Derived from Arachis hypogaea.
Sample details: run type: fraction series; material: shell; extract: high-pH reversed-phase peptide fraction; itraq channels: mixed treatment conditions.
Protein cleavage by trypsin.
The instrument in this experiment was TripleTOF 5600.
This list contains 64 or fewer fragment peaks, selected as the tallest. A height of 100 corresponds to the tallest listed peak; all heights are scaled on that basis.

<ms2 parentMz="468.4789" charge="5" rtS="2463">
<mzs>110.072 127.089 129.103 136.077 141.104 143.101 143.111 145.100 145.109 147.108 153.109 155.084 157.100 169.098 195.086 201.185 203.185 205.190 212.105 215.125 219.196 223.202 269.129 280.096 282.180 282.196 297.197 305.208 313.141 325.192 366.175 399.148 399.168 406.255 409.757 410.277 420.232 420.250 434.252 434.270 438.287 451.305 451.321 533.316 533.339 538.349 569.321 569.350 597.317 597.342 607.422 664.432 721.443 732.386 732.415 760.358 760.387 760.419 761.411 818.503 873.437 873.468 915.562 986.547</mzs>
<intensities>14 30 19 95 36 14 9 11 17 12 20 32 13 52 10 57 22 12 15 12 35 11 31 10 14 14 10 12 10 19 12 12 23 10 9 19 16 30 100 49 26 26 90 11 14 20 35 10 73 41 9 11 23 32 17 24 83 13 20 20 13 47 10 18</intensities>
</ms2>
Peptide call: [+304.2054]-EYYILPAIVGPPGGGVK[+304.2054]
Confidence: confident
Elemental formula: C97[13C]14H176N24[15N]2O28
Calculated monoisotopic mass: 2337.3558 Da
Error: +1.0 ppm
Share of listed intensity explained: 48%
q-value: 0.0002
Ions assigned: 136.08 is imm(Y); 141.10 is int(PA-CO); 169.10 is int(PA); 212.11 is int(PGG); 282.18 is int(LPA); 366.18 is int(PPGGG); 406.26 is a1; 409.76 is y6++; 434.25 is b1; 451.32 is y1; 569.32 is a2; 597.32 is b2; 664.43 is y4; 721.44 is y5; 732.39 is a3; 760.39 is b3; 818.50 is y6; 873.47 is b4; 915.56 is y7; 986.55 is b5